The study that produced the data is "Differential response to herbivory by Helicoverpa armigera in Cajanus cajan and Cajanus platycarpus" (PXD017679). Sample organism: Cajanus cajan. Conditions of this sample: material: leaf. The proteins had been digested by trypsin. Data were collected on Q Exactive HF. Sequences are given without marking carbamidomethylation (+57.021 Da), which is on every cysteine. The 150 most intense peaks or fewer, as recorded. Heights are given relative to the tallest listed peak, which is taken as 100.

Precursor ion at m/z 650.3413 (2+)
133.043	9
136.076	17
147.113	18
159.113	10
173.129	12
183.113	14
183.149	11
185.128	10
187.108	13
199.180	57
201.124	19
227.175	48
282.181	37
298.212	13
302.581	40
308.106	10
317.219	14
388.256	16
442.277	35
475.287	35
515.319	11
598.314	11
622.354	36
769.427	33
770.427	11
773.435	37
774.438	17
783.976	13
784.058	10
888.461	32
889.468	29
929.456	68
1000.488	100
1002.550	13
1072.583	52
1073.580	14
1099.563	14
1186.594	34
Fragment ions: 147.11 y1; 317.22 y3; 388.26 y4; 475.29 y5; 622.35 y6; 769.43 y7; 929.46 y8; 1000.49 y9; 1099.56 y10; 1186.59 y11; 201.12 b2; 183.11 b2-H2O; 282.18 b3-H2O; 173.13 a2; 159.11 int SV-CO; 187.11 int SV; 308.11 int CF; 133.04 immonium C(cam); 770.43 y7 isotope
Hits:
- ISVACFFSAGLK | 99%
Modifications: only the fixed ones
Formula: C60H94N14O16S
Source protein: 1-aminocyclopropane-1-carboxylate oxidase isogeny 1 (KK1_041687, A0A151R3R0)
Precursor neutral mass: 1298.668 Da
Order taken from the database: G10-L11